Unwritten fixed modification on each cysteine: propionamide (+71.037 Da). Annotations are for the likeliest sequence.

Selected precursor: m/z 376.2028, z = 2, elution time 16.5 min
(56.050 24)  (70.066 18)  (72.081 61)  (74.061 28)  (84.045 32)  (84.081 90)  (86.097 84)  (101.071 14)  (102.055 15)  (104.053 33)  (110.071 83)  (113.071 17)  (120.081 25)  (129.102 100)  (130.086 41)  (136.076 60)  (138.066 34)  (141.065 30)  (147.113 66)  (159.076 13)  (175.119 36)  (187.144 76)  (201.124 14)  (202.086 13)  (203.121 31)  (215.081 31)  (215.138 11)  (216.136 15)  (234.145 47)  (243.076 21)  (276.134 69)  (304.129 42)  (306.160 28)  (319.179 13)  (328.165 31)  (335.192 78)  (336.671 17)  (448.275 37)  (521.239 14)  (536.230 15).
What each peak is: 147.113 (y1 +K), 234.145 (y2 +S), 335.192 (y3 +T), 448.275 (y4 +L), 141.065 (b2 +GT[-18.0106]), 304.129 (b3 +Y), 129.102 (y1-H2O), 130.086 (y1-NH3), 216.136 (y2-H2O), 113.071 (a2), 276.134 (a3), 74.061 (imm T), 84.081 (imm K-NH3), 86.097 (imm L/I), 136.076 (imm Y)
Candidates:
1) GT[-18.0106]YLTSK (confidence 45%)

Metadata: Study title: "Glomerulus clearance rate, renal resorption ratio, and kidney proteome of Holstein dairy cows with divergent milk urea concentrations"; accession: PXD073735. The origin of the sample is Bos taurus. Experimental condition: strain: German Holstein; material: kidney cortex and medulla; medium: total mixed ration, 15% crude protein. Protease used: trypsin. Data acquired on Q Exactive HF.